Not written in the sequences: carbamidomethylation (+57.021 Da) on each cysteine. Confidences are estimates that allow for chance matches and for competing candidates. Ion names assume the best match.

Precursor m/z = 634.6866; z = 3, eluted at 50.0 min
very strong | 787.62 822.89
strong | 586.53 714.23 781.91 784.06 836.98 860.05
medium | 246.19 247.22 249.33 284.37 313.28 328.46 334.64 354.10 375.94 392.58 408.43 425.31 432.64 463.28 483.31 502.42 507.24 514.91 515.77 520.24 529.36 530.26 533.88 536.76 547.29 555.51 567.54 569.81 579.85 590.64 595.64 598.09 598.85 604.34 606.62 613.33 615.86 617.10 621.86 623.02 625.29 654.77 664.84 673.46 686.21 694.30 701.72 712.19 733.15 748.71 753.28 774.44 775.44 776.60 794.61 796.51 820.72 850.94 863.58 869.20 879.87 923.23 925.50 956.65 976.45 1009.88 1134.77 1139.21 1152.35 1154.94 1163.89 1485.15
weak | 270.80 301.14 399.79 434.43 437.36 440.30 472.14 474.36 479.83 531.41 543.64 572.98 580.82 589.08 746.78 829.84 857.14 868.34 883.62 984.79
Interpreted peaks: 474.36 y4 | 694.30 y6 | 1134.77 y10 | 714.23 y12^2 | 787.62 y13^2 | 822.89 y14^2 | 879.87 y15^2 | 923.23 y16^2 | 615.86 y16^3 | 686.21 b12^2
Likeliest peptide: GSLAFYEALQKYGTLLK, high, 90%
Modifications: none
Chemical formula: C90H140N20O25
Calculated mass: 1901.0299 Da
Mass error: +4.3 ppm
Intensity explained: 23%
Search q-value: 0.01
Source protein: DNA helicase-2/ATP-dependent DNA helicase PcrA (C8U37_11446, A0A2T5IHK1)
Location: 315-331
Organism: Trichococcus patagoniensis

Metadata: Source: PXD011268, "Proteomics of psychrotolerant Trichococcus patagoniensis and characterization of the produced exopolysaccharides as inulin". The sample material stems from Trichococcus patagoniensis. Experimental condition: strain: DSM 18806T; material: cells; treatment: growth at 30 °C; extract: French press lysate, in-gel tryptic digest; fraction: gel slice a. The proteins underwent trypsin digestion. Fragmentation by CID; spectra measured on LTQ Orbitrap. Fragment m/z values are accurate only to about 0.5.